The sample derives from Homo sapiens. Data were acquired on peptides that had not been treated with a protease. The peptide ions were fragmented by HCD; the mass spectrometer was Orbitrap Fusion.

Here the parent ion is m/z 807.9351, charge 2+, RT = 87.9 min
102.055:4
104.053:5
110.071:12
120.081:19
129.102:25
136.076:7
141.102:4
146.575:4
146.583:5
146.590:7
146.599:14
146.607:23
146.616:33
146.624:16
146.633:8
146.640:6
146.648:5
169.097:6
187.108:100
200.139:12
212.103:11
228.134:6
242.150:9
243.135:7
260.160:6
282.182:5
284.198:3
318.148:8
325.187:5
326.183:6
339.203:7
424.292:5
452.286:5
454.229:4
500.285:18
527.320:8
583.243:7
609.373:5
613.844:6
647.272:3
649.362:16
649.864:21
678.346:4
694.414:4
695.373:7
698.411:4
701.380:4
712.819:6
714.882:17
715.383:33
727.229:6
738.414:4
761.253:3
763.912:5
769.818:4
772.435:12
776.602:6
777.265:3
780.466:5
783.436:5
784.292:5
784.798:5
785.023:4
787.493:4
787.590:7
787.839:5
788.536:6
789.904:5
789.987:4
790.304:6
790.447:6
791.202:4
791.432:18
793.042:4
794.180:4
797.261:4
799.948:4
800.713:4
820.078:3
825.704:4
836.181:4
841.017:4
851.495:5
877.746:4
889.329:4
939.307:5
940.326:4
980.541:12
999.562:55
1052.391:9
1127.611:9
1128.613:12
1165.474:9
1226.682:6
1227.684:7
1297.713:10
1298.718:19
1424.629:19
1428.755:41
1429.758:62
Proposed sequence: KLIGDPNLEFVAMPA
Confidence: high, 99%
Not ruled out: n/a
Elemental formula: C74H119N17O21S
Theoretical neutral mass: 1613.8487 Da
Bond coverage: 8 of 14
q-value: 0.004
Protein match: GTP-binding nuclear protein Ran (RAN, P62826)
Residues: 167-181
Measured neutral mass: 1613.856 Da
Residues the ladder does not order: K1-D5, P6-N7, P14-A15
Annotation: {"y2": 187.108, "y3": 318.148, "b5": 527.320, "b7": 738.414, "b8": 851.495, "b9": 980.541, "b10": 1127.611, "b11": 1226.682, "b11++": 613.844, "b12": 1297.713, "b12++": 649.362, "b13": 1428.755, "b13++": 714.882, "y2-H2O": 169.097, "int(LIG)": 284.198, "int(PNL)": 325.187, "int(PNLE)": 454.229, "E immonium": 102.055, "M immonium": 104.053, "F immonium": 120.081, "b12++ 13C": 649.864, "b10 13C": 1128.613, "b11 13C": 1227.684, "b13 13C": 1429.758}